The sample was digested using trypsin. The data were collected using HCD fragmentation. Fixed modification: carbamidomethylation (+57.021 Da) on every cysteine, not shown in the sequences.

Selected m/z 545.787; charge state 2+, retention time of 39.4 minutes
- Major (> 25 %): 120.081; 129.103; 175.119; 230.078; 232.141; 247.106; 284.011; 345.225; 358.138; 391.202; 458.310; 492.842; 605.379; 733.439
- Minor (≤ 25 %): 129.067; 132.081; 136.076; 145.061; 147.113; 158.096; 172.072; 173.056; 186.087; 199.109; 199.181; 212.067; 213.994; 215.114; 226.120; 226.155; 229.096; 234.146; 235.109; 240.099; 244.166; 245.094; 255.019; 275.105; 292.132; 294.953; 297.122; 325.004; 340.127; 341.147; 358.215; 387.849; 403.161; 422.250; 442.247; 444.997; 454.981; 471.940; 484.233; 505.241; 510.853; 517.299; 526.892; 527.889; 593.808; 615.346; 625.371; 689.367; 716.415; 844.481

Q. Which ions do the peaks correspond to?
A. y1 +R = 175.119, y2 +G = 232.141, y3 +L = 345.225, y4 +L = 458.310, y5 +F = 605.379, y6 +Q = 733.439, b1 +[Acetyl]-W = 229.096, b2 +E = 358.138, y2-NH3 = 215.114, y6-NH3 = 716.415, b2-H2O = 340.127, Imm-F = 120.081

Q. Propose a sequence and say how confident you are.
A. [Acetyl]-WEQFLLGR (near certain)